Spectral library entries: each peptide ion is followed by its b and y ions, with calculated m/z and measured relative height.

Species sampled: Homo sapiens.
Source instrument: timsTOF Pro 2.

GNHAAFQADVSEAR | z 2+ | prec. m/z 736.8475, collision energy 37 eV
309.131 ... 1.000 = b3,
380.168 ... 0.655 = b4,
451.205 ... 0.613 = b5,
462.231 ... 0.832 = y4,
561.299 ... 0.454 = y5,
598.273 ... 0.773 = b6,
676.326 ... 0.588 = y6,
747.363 ... 0.731 = y7,
875.422 ... 0.664 = y8,
1022.490 ... 0.202 = y9,
1093.527 ... 0.840 = y10,
1164.564 ... 0.597 = y11

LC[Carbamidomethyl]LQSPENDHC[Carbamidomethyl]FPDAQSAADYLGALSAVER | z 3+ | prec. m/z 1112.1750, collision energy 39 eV
387.206 ... 0.949 = b3,
403.230 ... 0.437 = y3,
474.267 ... 1.000 = y4,
515.265 ... 0.519 = b4,
561.299 ... 0.620 = y5,
602.297 ... 0.943 = b5,
674.383 ... 0.595 = y6,
745.420 ... 0.588 = y7,
802.442 ... 0.272 = y8,
828.392 ... 0.063 = b7,
915.526 ... 0.576 = y9,
956.901 ... 0.937 = b16(2+),
1035.936 ... 0.626 = b18(2+),
1057.462 ... 0.652 = b9,
1078.589 ... 0.607 = y10,
1193.616 ... 0.190 = y11,
1267.042 ... 0.893 = b22(2+),
1335.690 ... 0.285 = y13,
1367.114 ... 0.626 = y25(2+),
1410.630 ... 0.551 = y26(2+)

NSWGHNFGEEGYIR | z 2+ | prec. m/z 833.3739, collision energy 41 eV
388.162 ... 0.828 = b3,
445.183 ... 0.759 = b4,
582.242 ... 0.689 = b5,
637.330 ... 0.689 = y5,
696.285 ... 0.248 = b6,
823.394 ... 0.531 = y7,
843.353 ... 0.462 = b7,
970.463 ... 0.297 = y8,
1029.417 ... 0.586 = b9,
1084.506 ... 1.000 = y9,
1215.481 ... 0.531 = b11,
1221.565 ... 0.331 = y10,
1278.586 ... 0.683 = y11

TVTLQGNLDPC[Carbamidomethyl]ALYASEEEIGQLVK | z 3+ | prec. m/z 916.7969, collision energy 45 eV
246.181 ... 0.426 = y2,
302.171 ... 0.413 = b3,
487.324 ... 0.393 = y4,
543.314 ... 0.136 = b5,
544.345 ... 0.855 = y5,
566.298 ... 0.269 = y10(2+),
600.335 ... 0.128 = b6,
657.429 ... 0.893 = y6,
714.378 ... 0.244 = b7,
786.472 ... 1.000 = y7,
827.462 ... 0.207 = b8,
903.951 ... 0.339 = y16(2+),
915.515 ... 0.331 = y8,
942.489 ... 0.620 = b9,
1039.542 ... 0.244 = b10,
1044.557 ... 0.310 = y9,
1131.589 ... 0.397 = y10,
1202.626 ... 0.446 = y11,
1270.610 ... 0.335 = b12,
1365.690 ... 0.393 = y12,
1383.694 ... 0.244 = b13,
1549.811 ... 0.355 = y14

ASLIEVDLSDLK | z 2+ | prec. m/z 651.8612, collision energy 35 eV
260.197 ... 0.606 = y2,
272.160 ... 0.428 = b3,
375.224 ... 0.926 = y3,
385.245 ... 1.000 = b4,
462.256 ... 0.350 = y4,
575.340 ... 0.409 = y5,
690.367 ... 0.689 = y6,
728.383 ... 0.143 = b7,
789.435 ... 0.483 = y7,
918.478 ... 0.862 = y8,
928.499 ... 0.625 = b9,
1031.562 ... 0.419 = y9,
1043.526 ... 0.616 = b10,
1144.646 ... 0.266 = y10

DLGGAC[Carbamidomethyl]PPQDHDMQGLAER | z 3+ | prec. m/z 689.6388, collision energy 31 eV
343.161 ... 0.249 = b4,
414.198 ... 0.380 = b5,
488.283 ... 0.237 = y4,
574.229 ... 0.257 = b6,
698.817 ... 0.718 = y12(2+),
747.344 ... 1.000 = y13(2+),
804.403 ... 0.371 = y7,
827.359 ... 0.355 = y14(2+),
919.430 ... 0.208 = y8,
919.899 ... 0.816 = y17(2+),
1056.489 ... 0.514 = y9,
1148.479 ... 0.102 = b11,
1171.516 ... 0.212 = y10

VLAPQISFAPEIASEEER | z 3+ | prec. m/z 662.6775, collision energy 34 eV
433.204 ... 0.181 = y3,
509.308 ... 0.222 = b5,
530.251 ... 0.528 = y9(2+),
562.247 ... 0.252 = y4,
565.770 ... 0.367 = y10(2+),
622.392 ... 0.156 = b6,
639.304 ... 0.281 = y11(2+),
649.279 ... 0.561 = y5,
709.424 ... 0.314 = b7,
720.316 ... 1.000 = y6,
833.400 ... 0.638 = y7,
851.918 ... 0.505 = y15(2+),
856.493 ... 0.247 = b8,
887.436 ... 0.286 = y16(2+),
927.530 ... 0.301 = b9,
962.443 ... 0.311 = y8,
1059.495 ... 0.696 = y9,
1130.532 ... 0.252 = y10,
1153.625 ... 0.212 = b11

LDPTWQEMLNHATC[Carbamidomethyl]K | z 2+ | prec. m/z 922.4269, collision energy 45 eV
408.191 ... 0.065 = y3,
427.219 ... 0.732 = b4,
613.298 ... 0.630 = b5,
616.287 ... 0.565 = y5,
730.330 ... 0.971 = y6,
741.357 ... 0.659 = b6,
843.414 ... 0.602 = y7,
974.455 ... 0.181 = y8,
1103.497 ... 1.000 = y9,
1231.556 ... 0.659 = y10,
1518.683 ... 0.949 = y12

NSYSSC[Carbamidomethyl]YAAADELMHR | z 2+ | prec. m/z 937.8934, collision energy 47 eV
312.178 ... 0.233 = y2,
365.146 ... 0.661 = b3,
443.218 ... 1.000 = y3,
452.178 ... 0.363 = b4,
556.302 ... 0.343 = y4,
685.345 ... 0.176 = y5,
699.240 ... 0.306 = b6,
800.372 ... 0.600 = y6,
871.409 ... 0.428 = y7,
933.341 ... 0.082 = b8,
942.446 ... 0.314 = y8,
1013.483 ... 0.514 = y9,
1176.547 ... 0.261 = y10,
1336.577 ... 0.273 = y11,
1423.609 ... 0.326 = y12,
1510.641 ... 0.143 = y13,
1563.609 ... 0.204 = b14